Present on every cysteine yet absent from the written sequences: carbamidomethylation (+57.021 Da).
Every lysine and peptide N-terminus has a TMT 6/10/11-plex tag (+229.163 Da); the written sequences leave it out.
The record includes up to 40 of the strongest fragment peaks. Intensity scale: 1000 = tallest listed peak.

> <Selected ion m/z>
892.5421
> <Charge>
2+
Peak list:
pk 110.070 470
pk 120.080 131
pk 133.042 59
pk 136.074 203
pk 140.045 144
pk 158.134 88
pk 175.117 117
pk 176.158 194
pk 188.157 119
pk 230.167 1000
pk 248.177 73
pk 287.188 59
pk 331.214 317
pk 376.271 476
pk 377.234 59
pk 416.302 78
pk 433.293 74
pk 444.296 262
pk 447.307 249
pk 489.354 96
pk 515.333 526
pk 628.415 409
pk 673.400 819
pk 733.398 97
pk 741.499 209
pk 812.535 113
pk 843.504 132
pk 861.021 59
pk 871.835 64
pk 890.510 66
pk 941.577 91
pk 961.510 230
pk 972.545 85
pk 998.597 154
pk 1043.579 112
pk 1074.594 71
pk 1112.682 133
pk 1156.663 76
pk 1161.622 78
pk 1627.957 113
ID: TIAIIAEGIPEAK
Reliability: very strong, 99%
Modified residues: only the fixed ones | Formula: C76[13C]8H144N16[15N]2O23 | Calculated monoisotopic mass: 1783.0861 Da | Intensity explained: 65% | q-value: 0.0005 | Taxon: Nematostella vectensis | Order not fixed by the main ion series: P10-E11
Peak annotations:
- whole tag, 230.17
- y_4, 673.40
- b_3, 515.33
- y_1, 376.27
- b_4, 628.42
- b_1, 331.21
- b_2, 444.30
- y_2, 447.31
- b_5, 741.50
- b_8, 998.60
- y_6, 843.50
- b_6, 812.54
- y_8, 1043.58
- b_7, 941.58
- y_7, 972.55
- a_2, 416.30
- y_9, 1156.66

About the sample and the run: Organism: Nematostella vectensis. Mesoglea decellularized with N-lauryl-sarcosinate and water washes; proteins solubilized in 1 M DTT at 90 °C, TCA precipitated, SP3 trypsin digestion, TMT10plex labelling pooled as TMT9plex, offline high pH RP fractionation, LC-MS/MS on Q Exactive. Sample details: material: decellularized mesoglea (extracellular matrix). Proteolysis: trypsin. Instrument: Q Exactive.